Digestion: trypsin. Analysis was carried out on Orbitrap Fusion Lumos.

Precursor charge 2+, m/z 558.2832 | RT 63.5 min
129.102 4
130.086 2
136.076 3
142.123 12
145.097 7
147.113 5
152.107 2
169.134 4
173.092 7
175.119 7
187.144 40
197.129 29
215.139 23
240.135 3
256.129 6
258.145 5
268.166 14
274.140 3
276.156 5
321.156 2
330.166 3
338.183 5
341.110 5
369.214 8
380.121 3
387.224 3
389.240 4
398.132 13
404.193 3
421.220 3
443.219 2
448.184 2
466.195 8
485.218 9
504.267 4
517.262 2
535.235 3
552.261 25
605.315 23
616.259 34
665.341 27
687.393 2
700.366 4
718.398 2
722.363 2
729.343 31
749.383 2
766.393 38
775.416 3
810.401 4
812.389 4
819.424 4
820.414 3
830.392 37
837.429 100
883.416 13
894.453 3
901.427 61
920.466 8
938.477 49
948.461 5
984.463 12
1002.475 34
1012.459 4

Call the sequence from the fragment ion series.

Precursor (2+) at m/z 558.2832: neutral mass 1114.552 Da.

Series: y; read from: C-terminus; start: water plus a proton (19.018):
y1 175.119: +156.101 = R
y2 338.183: +163.064 = Y
y3 485.218: +147.035 = M(+15.99)
y4 616.259: +131.041 = M
y5 729.343: +113.084 = L/I
y6 830.392: +101.049 = T
y7 901.427: +71.035 = A
y8 1002.475: +101.048 = T
End of the y ladder to MH+: 113.08 = L/I

b fragments, read from the N-terminus, starting with one proton (1.007):
b2 215.139: +214.132 = a gap consistent with L/I + T
b4 387.224: +172.085 = a gap consistent with A + T

Record: peptide ITATLMM(+15.99)YR, matched; mass 1114.551 Da, calculated. Note that the steps do not separate L from I.

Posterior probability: 0.98
Annotation:
y7-CH4SO+: 837.43
y7+: 901.43
y8-CH4SO+: 938.48
a2+: 187.14
y6-CH4SO+: 766.39
y6+: 830.39
y8+: 1002.48
y4+: 616.26
y5+: 729.34
b2-H2O+: 197.13
y5-CH4SO+: 665.34
y4-CH4SO+: 552.26
b2+: 215.14
b3-H2O+: 268.17
y7-H2O+: 883.42
y8-H2O+: 984.46
y3+: 485.22
b4-H2O+: 369.21
y1+: 175.12
internal TA-CO: 145.10
internal TA: 173.09
internal TAT-H2O: 256.13
y2+: 338.18
y3-CH4SO+: 421.22
immonium Y: 136.08
internal TAT: 274.14
b4+: 387.22
y2-NH3+: 321.16